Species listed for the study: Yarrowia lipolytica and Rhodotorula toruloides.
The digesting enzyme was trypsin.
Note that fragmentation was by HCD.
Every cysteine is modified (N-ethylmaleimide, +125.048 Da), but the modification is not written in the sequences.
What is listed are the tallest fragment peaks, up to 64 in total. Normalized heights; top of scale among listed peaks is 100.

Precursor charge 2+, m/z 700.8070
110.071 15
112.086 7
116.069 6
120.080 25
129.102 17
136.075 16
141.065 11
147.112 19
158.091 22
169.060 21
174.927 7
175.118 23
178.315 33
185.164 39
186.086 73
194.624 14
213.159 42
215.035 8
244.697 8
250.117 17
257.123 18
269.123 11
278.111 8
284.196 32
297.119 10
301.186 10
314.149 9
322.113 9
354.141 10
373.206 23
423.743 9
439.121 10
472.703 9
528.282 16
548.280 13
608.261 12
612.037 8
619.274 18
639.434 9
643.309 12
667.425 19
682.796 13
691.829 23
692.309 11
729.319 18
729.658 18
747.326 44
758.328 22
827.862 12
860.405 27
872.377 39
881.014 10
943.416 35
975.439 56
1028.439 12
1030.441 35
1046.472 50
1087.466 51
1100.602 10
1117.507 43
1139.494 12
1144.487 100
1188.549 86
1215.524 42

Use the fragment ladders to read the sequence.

The precursor appears at m/z 700.8070 with charge 2+; its neutral mass is 1399.599 Da.

y ladder (C-terminus first), start = water + proton (19.018):
y1 147.112: +128.094 = K
y 528.282: +381.170 = a gap, not read here
y 643.309: +115.027 = D
y 758.328: +115.019 = D
y 872.377: +114.049 = N
y 943.416: +71.039 = A
y 1030.441: +87.025 = S
y 1087.466: +57.025 = G
y 1144.487: +57.021 = G
y 1215.524: +71.037 = A
Interval from the last y ion to the full peptide (MH+): 185.08 = a gap that could be A + N, or G + Q

The b-ion series, read from the N-terminus, with a start of 1.007 (one proton):
b2 186.086: +185.079 = a gap that could be A + N, or G + Q
b3 257.123: +71.037 = A
b4 314.149: +57.026 = G

The steps fix <185.079>AGGSANDD<381.170>K, where a mass stands for residues that they leave open.

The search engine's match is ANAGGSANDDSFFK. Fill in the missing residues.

Gap 185.079 -> AN (185.080)
Gap 381.170 -> SFF (381.169)
Total: 1399.600 Da calculated, 1399.599 Da from the precursor.

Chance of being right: 99%
Assignments: 147.112 y1; 528.282 y4; 643.309 y5; 758.328 y6; 872.377 y7; 943.416 y8; 1030.441 y9; 1087.466 y10; 1144.487 y11; 1215.524 y12; 608.261 y12^2; 186.086 b2; 257.123 b3; 314.149 b4; 129.102 y1-18; 169.060 b2-17; 297.119 b4-17; 354.141 b5-17; 158.091 a2; 120.080 immonium F